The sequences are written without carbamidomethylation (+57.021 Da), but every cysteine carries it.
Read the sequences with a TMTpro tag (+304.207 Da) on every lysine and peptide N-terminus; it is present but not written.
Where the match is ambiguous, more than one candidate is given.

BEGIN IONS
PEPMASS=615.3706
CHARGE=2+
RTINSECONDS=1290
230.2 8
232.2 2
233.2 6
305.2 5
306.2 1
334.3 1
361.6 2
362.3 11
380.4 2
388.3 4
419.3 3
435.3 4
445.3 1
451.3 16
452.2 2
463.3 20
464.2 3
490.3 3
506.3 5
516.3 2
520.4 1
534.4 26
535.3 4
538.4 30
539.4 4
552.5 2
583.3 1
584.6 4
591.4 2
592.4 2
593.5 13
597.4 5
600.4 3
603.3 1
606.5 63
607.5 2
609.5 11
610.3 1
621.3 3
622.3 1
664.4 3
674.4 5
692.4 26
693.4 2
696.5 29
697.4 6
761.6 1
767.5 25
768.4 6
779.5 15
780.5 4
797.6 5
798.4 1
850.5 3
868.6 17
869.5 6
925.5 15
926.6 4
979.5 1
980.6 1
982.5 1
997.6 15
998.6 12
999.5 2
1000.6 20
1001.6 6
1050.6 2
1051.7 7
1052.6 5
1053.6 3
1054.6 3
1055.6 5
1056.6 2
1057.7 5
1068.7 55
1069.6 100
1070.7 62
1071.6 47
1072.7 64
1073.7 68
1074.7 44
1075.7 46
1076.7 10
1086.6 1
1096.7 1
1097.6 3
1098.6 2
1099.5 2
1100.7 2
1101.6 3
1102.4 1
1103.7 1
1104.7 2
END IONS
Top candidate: GTASASK [secure, 99%]
Calculated monoisotopic mass: 1228.7272 Da
Explained intensity: 33%
Backbone bonds with an ion: 6 of 6
Source protein: Synaptic vesicle membrane protein VAT-1 homolog (Vat1, Q3MIE4)
Residues: 230-236
Peptide ends: one end was not made by the enzyme
Matched peaks: b1+ (362.3), a2+ (435.3), y1+ (451.3), y1+ isotope (452.2), b2+ (463.3), b2+ isotope (464.2), a3+ (506.3), b3+ (534.4), b3+ isotope (535.3), y2+ (538.4), y2+ isotope (539.4), parent-H2O++ (606.5), y3+ (609.5), y3+ isotope (610.3), b4+ (621.3), b4+ isotope (622.3), b5-H2O+ (674.4), b5+ (692.4), b5+ isotope (693.4), y4+ (696.5), y4+ isotope (697.4), y5+ (767.5), y5+ isotope (768.4), b6+ (779.5), b6+ isotope (780.5), y6-H2O+ (850.5), y6+ (868.6), y6+ isotope (869.5)

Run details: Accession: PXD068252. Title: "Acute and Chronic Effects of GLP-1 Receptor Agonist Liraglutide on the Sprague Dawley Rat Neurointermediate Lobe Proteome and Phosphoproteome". Organism of origin: Rattus norvegicus. Conditions of this sample: material: neurointermediate lobe of pituitary; strain: Sprague Dawley; fraction: 12. The enzyme used for digestion was trypsin. Mass spectrometer Orbitrap Fusion Lumos, fragmentation CID. Expect fragment mass errors of up to 0.5 m/z.